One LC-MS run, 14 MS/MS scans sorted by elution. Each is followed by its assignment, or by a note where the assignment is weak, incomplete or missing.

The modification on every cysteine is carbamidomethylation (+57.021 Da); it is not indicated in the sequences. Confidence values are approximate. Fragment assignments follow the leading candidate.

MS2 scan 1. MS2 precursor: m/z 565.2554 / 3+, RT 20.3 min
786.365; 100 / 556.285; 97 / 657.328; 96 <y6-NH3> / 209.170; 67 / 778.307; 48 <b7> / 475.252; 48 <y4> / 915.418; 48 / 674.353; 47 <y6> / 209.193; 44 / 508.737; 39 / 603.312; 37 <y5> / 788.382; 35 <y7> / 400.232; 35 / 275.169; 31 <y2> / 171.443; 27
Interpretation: ENHPDANAGNAQAEQK
Assignment confidence: 90%
Mods: none
Error: -0.5 ppm
Source protein: Chaperone protein DnaJ (dnaJ, A0A9R0UGG9)
Protein's organism: Amycolatopsis mediterranei
Observed mass: 1692.744 Da

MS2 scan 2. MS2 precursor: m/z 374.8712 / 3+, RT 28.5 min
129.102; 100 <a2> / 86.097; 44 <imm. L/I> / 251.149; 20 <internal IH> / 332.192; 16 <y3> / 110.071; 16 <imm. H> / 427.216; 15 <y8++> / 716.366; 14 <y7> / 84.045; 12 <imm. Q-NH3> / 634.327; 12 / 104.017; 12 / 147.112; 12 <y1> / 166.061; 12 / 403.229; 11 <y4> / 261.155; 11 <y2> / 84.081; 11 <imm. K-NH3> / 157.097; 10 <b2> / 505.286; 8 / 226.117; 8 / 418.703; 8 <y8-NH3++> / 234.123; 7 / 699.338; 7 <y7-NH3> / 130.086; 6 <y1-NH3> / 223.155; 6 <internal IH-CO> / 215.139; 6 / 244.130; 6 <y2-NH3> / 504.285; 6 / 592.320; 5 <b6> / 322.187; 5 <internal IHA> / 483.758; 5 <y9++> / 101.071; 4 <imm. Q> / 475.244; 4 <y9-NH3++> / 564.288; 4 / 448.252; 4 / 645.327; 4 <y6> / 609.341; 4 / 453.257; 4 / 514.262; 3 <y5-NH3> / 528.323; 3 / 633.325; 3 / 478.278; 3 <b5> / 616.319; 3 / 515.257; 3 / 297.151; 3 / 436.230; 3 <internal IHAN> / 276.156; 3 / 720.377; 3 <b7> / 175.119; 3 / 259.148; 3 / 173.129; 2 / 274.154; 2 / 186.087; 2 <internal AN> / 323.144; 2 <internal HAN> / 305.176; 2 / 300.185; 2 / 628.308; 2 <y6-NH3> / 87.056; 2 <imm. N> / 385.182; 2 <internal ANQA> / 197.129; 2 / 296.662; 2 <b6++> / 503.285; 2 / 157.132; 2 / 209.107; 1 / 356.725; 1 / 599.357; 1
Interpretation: GVIHANQAANK
Assignment confidence: 99%
Mods: none
Error: -2.1 ppm
Source protein: Small ribosomal subunit protein bS20 (rpsT, A0A9R0P2Y6)
Protein's organism: Amycolatopsis mediterranei
Observed mass: 1121.592 Da

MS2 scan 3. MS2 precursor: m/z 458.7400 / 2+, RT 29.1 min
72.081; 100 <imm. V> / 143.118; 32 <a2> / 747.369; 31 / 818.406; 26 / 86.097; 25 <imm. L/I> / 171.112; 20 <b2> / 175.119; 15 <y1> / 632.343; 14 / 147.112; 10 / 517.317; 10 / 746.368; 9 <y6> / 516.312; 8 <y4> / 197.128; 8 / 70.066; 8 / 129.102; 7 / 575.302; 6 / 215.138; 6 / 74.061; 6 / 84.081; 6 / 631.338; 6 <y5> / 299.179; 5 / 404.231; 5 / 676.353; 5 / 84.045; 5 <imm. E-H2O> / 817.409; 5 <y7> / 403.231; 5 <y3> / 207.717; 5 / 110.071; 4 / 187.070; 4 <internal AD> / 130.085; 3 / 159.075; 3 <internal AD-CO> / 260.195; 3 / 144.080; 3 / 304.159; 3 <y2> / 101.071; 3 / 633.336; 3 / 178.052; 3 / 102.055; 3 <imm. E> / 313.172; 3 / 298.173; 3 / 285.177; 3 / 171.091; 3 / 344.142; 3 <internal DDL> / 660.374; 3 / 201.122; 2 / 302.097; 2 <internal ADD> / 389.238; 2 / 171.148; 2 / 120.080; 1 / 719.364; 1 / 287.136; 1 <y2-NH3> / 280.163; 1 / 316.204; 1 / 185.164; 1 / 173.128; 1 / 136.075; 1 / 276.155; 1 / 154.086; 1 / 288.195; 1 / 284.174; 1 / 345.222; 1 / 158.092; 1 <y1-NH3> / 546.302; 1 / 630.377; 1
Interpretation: VADDLVER
Assignment confidence: 99%
Mods: none
Error: -0.8 ppm
Source protein: RNA helicase (RAM_05630, A0A9R0NS15)
Protein's organism: Amycolatopsis mediterranei
Observed mass: 915.465 Da

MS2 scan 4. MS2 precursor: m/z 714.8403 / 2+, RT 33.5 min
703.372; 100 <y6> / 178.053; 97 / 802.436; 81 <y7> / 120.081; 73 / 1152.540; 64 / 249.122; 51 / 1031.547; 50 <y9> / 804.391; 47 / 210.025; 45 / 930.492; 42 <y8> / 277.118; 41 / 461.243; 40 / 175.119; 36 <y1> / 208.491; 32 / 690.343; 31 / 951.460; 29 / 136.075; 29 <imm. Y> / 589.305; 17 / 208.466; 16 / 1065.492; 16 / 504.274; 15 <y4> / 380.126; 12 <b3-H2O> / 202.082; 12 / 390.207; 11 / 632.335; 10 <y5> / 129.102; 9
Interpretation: YSM[Oxidation]TQVAQTLDR
Assignment confidence: 99%
Mods: oxidation on M3
Error: -3.8 ppm
Source protein: DNA-directed RNA polymerase subunit beta' (rpoC, A0A9R0U633)
Protein's organism: Amycolatopsis mediterranei
Observed mass: 1427.666 Da
Likely also present: FESNFNTQATNR (2+), giving b2 = 277.118, y3 = 390.207, y4 = 461.243, y5 = 589.305, y7 = 804.391, y8 = 951.460, y10 = 1152.540

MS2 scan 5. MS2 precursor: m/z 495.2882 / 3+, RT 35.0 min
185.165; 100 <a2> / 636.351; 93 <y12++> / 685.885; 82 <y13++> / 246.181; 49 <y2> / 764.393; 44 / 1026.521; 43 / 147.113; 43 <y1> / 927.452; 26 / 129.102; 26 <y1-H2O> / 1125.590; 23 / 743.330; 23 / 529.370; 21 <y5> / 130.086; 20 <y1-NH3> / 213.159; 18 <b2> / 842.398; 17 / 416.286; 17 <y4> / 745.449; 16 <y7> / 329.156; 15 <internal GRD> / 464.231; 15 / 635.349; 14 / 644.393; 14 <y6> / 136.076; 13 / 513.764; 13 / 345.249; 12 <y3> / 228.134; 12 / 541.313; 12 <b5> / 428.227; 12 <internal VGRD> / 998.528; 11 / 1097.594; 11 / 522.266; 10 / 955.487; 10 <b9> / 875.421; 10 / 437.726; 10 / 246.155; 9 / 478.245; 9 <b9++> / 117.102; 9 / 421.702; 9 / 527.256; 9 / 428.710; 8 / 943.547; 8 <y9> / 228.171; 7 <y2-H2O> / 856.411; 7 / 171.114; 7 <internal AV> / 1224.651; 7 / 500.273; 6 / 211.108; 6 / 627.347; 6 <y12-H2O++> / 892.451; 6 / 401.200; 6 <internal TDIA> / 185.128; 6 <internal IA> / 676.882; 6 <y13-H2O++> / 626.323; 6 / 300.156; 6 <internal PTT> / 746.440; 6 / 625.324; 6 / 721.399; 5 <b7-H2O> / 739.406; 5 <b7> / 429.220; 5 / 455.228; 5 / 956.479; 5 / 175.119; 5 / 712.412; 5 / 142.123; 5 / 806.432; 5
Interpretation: IVGRDPTTDIAVVK
Assignment confidence: 99%
Mods: none
Error: +1.5 ppm
Source protein: Serine protease PepD (RAM_42775, A0A9R0P622)
Protein's organism: Amycolatopsis mediterranei
Observed mass: 1482.843 Da
Likely also present: VQELFEAR (2+), giving y1 = 175.119, b2 = 228.134, y2 = 246.155, y4 = 522.266, y5 = 635.349, y6 = 764.393, y7 = 892.451

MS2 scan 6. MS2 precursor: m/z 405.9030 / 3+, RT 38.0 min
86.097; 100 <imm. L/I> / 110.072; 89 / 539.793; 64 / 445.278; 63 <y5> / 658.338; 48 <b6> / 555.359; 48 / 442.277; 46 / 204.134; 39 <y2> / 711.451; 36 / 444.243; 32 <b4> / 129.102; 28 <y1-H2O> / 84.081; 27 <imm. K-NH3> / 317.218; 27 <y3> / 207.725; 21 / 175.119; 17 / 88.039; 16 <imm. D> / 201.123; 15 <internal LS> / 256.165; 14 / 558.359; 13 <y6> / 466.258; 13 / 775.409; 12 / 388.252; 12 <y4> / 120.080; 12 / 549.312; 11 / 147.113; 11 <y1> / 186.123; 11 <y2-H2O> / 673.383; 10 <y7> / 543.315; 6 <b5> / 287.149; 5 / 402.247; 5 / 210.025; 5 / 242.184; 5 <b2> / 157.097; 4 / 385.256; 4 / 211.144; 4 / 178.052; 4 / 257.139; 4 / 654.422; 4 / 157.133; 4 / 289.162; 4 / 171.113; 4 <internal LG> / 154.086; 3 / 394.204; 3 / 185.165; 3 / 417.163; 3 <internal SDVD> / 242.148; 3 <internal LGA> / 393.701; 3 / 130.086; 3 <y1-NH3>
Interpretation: KLSDVDLGALGK
Assignment confidence: 99%
Mods: none
Error: +0.1 ppm
Source protein: Chaperonin GroEL (groEL, A0A9R0U687)
Protein's organism: Amycolatopsis mediterranei
Observed mass: 1214.687 Da

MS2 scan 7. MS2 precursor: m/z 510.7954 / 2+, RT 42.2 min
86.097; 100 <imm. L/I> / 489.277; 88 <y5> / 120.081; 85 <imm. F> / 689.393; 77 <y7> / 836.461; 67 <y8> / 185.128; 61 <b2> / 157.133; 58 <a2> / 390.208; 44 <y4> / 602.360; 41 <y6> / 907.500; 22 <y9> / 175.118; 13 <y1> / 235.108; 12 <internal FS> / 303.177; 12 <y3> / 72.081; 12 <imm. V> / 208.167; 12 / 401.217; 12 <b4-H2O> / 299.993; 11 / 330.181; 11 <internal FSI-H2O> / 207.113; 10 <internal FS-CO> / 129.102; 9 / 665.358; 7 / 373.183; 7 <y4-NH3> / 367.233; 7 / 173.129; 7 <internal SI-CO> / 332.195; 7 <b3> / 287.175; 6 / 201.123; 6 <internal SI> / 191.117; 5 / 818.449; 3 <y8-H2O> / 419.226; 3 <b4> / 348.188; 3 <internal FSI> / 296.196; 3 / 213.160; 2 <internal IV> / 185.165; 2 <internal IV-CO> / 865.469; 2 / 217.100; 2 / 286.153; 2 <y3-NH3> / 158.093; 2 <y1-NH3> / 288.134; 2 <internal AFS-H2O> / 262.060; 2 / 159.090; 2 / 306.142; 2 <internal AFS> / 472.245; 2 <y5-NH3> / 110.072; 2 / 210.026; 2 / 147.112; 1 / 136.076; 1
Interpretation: LAFSIVSGAR
Assignment confidence: 99%
Mods: none
Error: -0.1 ppm
Source protein: Methyltransferase (RAM_04240, A0A9R0NRM6)
Protein's organism: Amycolatopsis mediterranei
Observed mass: 1019.576 Da

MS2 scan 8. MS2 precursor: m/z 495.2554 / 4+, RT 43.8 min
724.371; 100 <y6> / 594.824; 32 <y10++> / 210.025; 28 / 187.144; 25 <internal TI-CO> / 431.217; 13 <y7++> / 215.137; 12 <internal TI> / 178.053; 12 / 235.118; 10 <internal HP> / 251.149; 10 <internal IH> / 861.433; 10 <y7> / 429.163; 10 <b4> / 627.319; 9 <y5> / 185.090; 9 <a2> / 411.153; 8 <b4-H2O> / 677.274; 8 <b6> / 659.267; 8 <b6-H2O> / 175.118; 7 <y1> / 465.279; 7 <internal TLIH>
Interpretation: DPDTFTITLIHPHEVSR
Assignment confidence: 90%
Mods: none
Error: -1.6 ppm
Source protein: Peptidase M16 (RAM_05840, A0A9R0U6M0)
Protein's organism: Amycolatopsis mediterranei
Observed mass: 1976.992 Da

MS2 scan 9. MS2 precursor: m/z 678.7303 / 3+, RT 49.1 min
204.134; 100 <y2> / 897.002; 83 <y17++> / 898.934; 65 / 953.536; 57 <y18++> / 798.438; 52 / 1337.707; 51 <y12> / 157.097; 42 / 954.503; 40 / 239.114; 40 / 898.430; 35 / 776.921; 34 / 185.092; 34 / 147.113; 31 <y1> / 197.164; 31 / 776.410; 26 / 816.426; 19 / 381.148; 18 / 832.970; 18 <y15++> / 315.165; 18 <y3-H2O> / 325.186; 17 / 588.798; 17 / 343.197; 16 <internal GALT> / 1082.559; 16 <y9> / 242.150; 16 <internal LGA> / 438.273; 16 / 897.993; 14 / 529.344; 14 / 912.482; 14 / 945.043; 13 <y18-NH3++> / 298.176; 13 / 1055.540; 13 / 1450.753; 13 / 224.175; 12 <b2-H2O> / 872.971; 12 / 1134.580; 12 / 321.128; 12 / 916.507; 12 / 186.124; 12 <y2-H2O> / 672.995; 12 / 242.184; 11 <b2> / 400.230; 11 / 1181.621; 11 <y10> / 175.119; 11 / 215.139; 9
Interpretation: KLGALTIGVVTRPFTFEGK
Assignment confidence: 90%
Mods: none
Error: +0.8 ppm
Source protein: Cell division protein FtsZ (ftsZ, A0A9R0NVP3)
Protein's organism: Amycolatopsis mediterranei
Observed mass: 2033.169 Da

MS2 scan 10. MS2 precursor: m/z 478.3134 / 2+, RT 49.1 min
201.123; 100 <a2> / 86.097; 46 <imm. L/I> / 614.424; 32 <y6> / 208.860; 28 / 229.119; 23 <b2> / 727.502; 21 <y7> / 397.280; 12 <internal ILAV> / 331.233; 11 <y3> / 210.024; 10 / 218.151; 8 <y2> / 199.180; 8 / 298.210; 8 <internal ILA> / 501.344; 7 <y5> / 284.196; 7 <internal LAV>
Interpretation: DIILAVIAK
Assignment confidence: 99%
Mods: none
Error: +0.9 ppm
Source protein: 3-isopropylmalate dehydratase large subunit (leuC, A0A9R0NTE1)
Protein's organism: Amycolatopsis mediterranei
Observed mass: 954.612 Da

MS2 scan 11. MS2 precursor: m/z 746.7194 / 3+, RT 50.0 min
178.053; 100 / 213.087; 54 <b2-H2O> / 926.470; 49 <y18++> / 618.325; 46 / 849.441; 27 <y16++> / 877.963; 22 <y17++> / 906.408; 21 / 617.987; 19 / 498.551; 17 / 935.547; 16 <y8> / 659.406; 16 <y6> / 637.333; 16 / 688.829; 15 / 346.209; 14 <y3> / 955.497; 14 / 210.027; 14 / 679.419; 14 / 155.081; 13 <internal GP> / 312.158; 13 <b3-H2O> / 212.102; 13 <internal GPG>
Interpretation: ETVGPGPGDDAVAHYLTVIAQK
Assignment confidence: 90%
Mods: none
Error: +1.6 ppm
Source protein: Trans-hexaprenyltranstransferase (RAM_02755, A0A9R0U5Z7)
Protein's organism: Amycolatopsis mediterranei
Observed mass: 2237.136 Da

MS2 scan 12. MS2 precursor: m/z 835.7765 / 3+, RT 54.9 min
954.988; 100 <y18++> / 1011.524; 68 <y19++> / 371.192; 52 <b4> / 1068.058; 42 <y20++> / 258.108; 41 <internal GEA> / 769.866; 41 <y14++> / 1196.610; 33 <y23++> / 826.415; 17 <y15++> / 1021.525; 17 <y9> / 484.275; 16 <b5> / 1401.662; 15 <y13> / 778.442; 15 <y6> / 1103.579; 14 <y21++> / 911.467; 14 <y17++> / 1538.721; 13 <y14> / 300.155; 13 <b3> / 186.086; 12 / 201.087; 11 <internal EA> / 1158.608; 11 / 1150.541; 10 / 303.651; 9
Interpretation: IGEALLSGLLHGGHEAGDLLFTER
Assignment confidence: 90%
Mods: none
Error: +2.1 ppm
Source protein: Pyrroline-5-carboxylate reductase (proC, A0A9R0U5X6)
Protein's organism: Amycolatopsis mediterranei
Observed mass: 2504.308 Da

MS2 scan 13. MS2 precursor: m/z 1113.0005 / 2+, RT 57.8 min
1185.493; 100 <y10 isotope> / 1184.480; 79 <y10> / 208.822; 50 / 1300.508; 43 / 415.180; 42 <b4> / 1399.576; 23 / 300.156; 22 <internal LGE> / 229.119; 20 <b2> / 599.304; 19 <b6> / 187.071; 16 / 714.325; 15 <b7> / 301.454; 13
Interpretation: DLGEIADIVDPFDEDYDAGR
Assignment confidence: 90%
Mods: none
Error: +2.5 ppm
Source protein: Secreted protein (RAM_46950, A0A9R0P7X0)
Protein's organism: Amycolatopsis mediterranei
Observed mass: 2223.986 Da

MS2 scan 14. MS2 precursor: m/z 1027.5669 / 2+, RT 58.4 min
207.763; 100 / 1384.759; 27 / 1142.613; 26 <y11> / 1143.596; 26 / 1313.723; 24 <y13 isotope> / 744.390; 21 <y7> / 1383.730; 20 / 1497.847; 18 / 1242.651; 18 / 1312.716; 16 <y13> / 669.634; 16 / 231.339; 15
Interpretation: TSALNALAAVDALVGIDNVAR
Assignment confidence: 60%
Observed mass: 2053.119 Da

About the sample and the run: The sample was sourced from Amycolatopsis mediterranei S699. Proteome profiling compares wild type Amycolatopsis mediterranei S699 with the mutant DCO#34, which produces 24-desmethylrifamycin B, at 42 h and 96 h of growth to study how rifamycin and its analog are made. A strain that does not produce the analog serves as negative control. Conditions of this sample: material: cells. Digestion was done with trypsin. Analysis was carried out on Q Exactive.